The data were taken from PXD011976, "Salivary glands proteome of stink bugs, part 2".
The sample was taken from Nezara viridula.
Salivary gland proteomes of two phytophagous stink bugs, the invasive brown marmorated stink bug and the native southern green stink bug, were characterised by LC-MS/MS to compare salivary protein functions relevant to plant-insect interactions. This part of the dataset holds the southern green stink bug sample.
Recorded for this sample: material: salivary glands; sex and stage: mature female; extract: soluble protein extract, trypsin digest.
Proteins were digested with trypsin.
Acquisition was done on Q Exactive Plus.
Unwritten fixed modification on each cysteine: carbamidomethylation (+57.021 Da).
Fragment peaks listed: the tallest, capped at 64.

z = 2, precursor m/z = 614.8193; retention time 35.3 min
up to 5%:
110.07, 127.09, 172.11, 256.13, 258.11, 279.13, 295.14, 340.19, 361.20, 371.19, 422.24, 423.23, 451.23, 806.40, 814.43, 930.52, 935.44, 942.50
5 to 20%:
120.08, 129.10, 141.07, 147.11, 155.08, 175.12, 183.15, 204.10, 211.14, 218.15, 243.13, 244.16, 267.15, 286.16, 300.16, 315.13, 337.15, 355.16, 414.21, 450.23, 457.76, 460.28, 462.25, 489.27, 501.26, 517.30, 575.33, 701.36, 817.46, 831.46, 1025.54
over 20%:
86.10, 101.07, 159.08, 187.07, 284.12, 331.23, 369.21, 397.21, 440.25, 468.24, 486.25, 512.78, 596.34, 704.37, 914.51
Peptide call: GEQPIEITWR (0.99)
Calculated mass: 1227.6248 Da
Mass error: -0.6 ppm
Explained intensity: 44%
Bond coverage: 8 of 9
Fragment annotation: imm(L/I) 86.10; imm(Q) 101.07; a2 159.08; y1 175.12; b2 187.07; b3 315.13; internal EQP-H2O 337.15; internal PIE 340.19; internal EQP 355.16; y2 361.20; y7++ 457.76; y3 462.25; internal EQPI 468.24; y8-H2O++ 512.78; y4 575.33; y5 704.37; y6 817.46; y7 914.51; y8-NH3 1025.54